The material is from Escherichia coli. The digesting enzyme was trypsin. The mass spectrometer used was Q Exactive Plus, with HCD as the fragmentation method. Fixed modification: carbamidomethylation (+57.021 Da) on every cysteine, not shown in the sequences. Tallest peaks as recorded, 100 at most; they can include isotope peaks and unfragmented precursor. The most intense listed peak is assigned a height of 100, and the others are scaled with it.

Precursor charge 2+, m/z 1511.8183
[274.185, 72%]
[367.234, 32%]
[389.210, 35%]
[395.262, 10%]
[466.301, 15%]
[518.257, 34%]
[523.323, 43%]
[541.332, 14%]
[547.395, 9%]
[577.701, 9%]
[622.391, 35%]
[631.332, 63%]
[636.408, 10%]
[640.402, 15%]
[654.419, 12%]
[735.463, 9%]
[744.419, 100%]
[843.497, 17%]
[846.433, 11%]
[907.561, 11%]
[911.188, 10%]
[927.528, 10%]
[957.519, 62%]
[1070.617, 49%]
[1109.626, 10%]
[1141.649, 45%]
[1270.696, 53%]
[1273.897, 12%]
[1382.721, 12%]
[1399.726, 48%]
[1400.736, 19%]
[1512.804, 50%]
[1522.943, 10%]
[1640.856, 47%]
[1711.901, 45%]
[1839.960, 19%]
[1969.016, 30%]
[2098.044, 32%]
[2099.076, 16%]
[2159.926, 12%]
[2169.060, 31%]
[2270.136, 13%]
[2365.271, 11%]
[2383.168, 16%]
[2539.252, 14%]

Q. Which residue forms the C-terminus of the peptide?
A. Arginine, symbol R.

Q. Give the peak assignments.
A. 274.185 y2 +VR, 389.210 y3 +D, 518.257 y4 +E, 631.332 y5 +L, 744.419 y6 +L, 843.497 y7 +V, 957.519 y8 +N, 1070.617 y9 +L, 1141.649 y10 +A, 1270.696 y11 +E, 1399.726 y12 +E, 1640.856 y14 +QL, 1711.901 y15 +A, 1839.960 y16 +Q, 1969.016 y17 +E, 2098.044 y18 +E, 2169.060 y19 +A, 2270.136 y20 +T, 541.332 b6, 640.402 b7 +V, 1382.721 y12-17, 367.234 b4-18, 466.301 b5-18, 523.323 b6-18, 622.391 b7-18, 735.463 b8-18, 907.561 b10-18, 1400.736 y12 isotope

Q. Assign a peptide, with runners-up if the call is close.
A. ALVTVGVLTAEEQAQLEEALNVLLEDVR, confident

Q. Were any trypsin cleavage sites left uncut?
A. No missed cleavages.